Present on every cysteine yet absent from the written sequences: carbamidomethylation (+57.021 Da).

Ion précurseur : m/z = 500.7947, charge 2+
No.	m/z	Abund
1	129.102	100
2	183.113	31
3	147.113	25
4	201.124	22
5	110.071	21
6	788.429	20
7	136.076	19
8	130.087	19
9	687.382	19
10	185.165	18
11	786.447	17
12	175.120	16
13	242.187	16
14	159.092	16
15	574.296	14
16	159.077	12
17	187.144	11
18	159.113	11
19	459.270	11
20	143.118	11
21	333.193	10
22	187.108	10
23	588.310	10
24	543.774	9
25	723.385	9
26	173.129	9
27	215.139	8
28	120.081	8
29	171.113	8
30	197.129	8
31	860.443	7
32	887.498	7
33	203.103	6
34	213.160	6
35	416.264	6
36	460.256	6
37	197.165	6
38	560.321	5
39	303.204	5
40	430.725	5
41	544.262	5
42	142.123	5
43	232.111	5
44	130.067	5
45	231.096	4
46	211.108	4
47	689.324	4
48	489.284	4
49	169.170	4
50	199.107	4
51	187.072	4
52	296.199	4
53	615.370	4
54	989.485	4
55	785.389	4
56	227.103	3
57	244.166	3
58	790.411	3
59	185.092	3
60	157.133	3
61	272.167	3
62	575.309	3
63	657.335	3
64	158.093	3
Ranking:
  LTVLDNGLR (99%)
Elemental formula: C43H77N13O14; Intensity explained: 18%; Backbone bonds with an ion: 6 of 8; Source protein: Mitochondrial-processing peptidase subunit beta (A0A8R2GE06); Protein positions: 39-47; Species: Bombyx mori; Order taken from the database: N6-L8
Assigned peaks: y1-NH3 = 158.093 | y1 = 175.120 | a2 = 187.144 | b2-H2O = 197.129 | b2 = 215.139 | b3-H2O = 296.199 | y4 = 459.270 | y5 = 574.296 | y6 = 687.382 | y7 = 786.447 | y8 = 887.498

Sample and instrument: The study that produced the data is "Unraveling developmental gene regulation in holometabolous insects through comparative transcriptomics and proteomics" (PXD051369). This one is from Bombyx mori. Experimental condition: material: whole animal; time: egg, freshly laid (white); stage: egg. Protease used: trypsin. Precursors were fragmented using HCD; instrument: Orbitrap Exploris 480.